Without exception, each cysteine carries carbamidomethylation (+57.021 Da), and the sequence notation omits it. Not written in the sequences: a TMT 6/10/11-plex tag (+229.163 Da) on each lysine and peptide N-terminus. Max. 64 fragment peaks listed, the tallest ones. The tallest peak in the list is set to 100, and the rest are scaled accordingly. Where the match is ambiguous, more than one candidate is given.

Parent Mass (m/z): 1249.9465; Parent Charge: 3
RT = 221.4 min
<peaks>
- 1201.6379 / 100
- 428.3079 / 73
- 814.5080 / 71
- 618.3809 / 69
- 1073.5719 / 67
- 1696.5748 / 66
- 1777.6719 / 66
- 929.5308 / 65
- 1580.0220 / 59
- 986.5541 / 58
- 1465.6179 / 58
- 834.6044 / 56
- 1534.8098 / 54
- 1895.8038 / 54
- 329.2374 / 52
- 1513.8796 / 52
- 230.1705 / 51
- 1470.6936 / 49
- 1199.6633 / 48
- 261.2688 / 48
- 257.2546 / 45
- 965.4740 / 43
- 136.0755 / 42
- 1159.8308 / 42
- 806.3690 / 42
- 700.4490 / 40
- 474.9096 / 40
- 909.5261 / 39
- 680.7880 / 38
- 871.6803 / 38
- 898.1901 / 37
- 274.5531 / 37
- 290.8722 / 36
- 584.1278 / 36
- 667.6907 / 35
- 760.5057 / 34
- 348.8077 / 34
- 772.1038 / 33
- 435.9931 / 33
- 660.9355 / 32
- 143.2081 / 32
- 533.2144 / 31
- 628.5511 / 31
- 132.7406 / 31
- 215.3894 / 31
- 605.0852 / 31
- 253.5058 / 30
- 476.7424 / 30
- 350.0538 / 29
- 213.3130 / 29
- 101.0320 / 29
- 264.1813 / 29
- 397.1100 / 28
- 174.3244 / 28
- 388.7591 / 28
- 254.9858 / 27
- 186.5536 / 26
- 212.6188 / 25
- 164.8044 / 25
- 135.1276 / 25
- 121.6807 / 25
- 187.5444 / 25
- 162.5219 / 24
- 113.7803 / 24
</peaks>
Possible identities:
  VVICLDGSQYAEDAYNWYVQNFHQAGNK, 90%
Modifications: only the fixed ones
Molecular formula: C163[13C]8H249N41[15N]2O50S
Monoisotopic mass: 3746.8193 Da
Precursor mass error: -0.4 ppm
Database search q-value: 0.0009
Protein's organism: Mytilus galloprovincialis
Ion assignments: {"618.3809": "y4", "1534.8098": "y11", "329.2374": "b1", "428.3079": "b2", "814.5080": "b5", "929.5308": "b6", "986.5541": "b7", "1073.5719": "b8", "1201.6379": "b9", "136.0755": "imm Y", "230.1705": "whole tag"}

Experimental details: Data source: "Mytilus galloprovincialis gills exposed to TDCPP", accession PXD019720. The sample was taken from Mytilus galloprovincialis. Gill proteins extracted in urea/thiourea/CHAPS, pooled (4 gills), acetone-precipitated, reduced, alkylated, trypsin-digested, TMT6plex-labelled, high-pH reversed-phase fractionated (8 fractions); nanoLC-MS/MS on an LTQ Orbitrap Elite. Experimental condition: run type: fraction series; material: gills; mixed conditions: control, solvent control (acetone) and TDCPP 10 µg/L at 7 and 28 days; extract: high pH reversed-phase peptide fraction; fraction: fraction 7. Digested with trypsin. Acquisition was done on LTQ Orbitrap Elite.